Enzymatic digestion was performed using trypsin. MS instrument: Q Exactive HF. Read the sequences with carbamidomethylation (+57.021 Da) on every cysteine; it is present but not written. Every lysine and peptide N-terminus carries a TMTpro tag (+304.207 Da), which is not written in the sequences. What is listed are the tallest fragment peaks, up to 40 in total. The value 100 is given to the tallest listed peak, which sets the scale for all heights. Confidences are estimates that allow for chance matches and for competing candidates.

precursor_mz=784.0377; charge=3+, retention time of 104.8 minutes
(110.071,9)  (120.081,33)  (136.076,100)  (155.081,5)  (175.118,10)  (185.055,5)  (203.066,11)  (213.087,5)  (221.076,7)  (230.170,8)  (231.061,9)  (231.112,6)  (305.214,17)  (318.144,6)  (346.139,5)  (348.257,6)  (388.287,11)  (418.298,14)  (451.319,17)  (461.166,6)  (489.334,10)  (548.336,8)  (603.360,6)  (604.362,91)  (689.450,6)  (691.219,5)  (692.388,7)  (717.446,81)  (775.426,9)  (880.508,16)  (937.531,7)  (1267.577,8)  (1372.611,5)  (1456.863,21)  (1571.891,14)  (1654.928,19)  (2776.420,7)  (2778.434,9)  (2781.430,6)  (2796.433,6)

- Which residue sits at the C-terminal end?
  Serine, i.e. S.

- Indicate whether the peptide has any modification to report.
  Affirmative: phosphorylation on T10.

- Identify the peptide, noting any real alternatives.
  LADLYGSKDT(ph)FDDDS
Confidence: 90%
Also possible: LADLYGS(ph)KDTFDDDS, 5%

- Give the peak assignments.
  F immonium = 120.081 | Y immonium = 136.076 | y2-H2O = 203.066 | y2 = 221.076 | internal-DD = 231.061 | cleaved tag = 305.214 | b1 = 418.298 | b2 = 489.334 | internal-KD = 548.336 | b3 = 604.362 | a4 = 689.450 | internal-GSKD = 692.388 | b4 = 717.446 | b5 = 880.508 | b6 = 937.531 | y10-H3PO4 = 1372.611 | b8 = 1456.863 | b9 = 1571.891 | b10-H3PO4 = 1654.928

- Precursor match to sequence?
  Theoretical m/z = 784.0376, thus error = +0.1 ppm.